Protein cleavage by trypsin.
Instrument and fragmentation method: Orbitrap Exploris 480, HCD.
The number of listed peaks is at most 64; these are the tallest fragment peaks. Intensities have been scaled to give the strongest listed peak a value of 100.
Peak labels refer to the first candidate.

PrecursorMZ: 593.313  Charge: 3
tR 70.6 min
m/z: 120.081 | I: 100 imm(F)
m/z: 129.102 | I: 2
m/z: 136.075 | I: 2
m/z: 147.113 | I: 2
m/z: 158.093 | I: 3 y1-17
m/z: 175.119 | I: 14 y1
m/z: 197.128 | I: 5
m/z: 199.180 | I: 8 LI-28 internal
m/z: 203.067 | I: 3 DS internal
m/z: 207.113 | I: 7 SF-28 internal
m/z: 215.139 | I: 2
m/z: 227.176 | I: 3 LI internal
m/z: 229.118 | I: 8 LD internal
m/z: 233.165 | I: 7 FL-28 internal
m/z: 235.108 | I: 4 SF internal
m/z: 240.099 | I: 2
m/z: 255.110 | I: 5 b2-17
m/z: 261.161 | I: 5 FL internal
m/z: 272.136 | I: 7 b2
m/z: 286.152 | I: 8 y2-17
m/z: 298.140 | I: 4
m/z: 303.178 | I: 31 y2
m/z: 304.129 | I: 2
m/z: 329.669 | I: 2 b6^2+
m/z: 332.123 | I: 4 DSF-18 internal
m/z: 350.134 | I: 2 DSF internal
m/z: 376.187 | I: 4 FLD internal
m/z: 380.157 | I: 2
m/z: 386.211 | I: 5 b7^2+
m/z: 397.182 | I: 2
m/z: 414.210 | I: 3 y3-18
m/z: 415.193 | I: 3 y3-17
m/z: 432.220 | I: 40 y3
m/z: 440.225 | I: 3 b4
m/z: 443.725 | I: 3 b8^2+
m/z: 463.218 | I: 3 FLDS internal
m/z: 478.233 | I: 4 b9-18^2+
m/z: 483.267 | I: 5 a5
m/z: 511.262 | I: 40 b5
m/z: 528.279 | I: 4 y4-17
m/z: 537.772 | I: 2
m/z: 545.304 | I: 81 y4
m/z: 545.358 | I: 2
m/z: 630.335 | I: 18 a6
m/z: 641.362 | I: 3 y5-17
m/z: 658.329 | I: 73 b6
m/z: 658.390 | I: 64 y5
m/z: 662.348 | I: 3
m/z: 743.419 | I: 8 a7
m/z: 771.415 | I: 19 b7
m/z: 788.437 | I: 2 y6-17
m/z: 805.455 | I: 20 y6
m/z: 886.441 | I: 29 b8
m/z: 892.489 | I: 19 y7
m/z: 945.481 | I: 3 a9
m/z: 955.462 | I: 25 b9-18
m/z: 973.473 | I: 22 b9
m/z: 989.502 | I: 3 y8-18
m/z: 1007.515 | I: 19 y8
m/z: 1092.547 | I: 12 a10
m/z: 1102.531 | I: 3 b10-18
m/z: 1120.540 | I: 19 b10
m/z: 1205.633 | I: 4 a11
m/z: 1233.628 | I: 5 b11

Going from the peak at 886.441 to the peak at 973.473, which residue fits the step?
The spacing comes out at 87.032. That corresponds to serine (S), residue mass 87.032.

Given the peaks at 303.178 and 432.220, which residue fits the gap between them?
They sit 129.042 apart, and that matches glutamate (E) (residue mass 129.043).

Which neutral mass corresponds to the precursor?
Neutral mass = 3 × (m/z − 1.00728) = 1776.917 Da.

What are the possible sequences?
DRPAAFLDSFLIEQR
Reliability: 0.99

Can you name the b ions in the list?
b2, b4, b5, b6, b7, b8, b9, b10 and b11.

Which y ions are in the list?
y1, y2, y3, y4, y5, y6, y7 and y8.